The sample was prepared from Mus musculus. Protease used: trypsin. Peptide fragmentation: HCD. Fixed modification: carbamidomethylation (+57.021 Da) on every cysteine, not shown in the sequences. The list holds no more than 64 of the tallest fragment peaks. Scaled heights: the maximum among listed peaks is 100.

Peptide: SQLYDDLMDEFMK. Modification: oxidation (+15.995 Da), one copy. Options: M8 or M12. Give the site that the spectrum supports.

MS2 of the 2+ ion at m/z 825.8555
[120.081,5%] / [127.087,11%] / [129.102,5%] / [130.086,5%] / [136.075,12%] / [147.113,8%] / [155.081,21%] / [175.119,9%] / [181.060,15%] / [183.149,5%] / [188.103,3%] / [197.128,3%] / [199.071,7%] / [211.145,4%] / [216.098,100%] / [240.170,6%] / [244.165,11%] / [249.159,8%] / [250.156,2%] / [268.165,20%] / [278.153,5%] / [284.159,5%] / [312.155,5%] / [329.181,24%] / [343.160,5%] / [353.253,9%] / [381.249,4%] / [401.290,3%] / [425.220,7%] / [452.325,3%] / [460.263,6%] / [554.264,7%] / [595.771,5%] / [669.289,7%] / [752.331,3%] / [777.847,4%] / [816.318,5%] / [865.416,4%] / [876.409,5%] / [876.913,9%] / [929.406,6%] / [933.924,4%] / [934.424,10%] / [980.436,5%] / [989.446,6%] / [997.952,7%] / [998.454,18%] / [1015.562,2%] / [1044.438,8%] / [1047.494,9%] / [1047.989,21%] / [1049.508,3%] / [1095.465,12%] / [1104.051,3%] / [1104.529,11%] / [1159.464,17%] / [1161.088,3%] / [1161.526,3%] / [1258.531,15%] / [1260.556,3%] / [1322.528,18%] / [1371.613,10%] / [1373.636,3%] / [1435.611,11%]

There is a fit between y3 at 425.220, y4 at 554.264 and y5 at 669.289 and M8, and none between y3 at 425.220, y4 at 554.264 and y5 at 669.289 and M12. The modification sits at M8, so the peptide is SQLYDDLM[Oxidation]DEFMK.

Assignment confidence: 99%
Peak annotations:
ion	m/z
imm F	120.081
y1-18	129.102
y1-17	130.086
imm Y	136.075
y1	147.113
a2	188.103
b2-17	199.071
b2	216.098
y2	278.153
b3-17	312.155
b3	329.181
y3	425.220
y4	554.264
y5	669.289
y6-64	752.331
y6	816.318
y7-64	865.416
y7	929.406
y8-64	980.436
y8	1044.438
y9-64	1095.465
y9	1159.464
y10-64	1258.531
y10	1322.528
y11-64	1371.613
y11	1435.611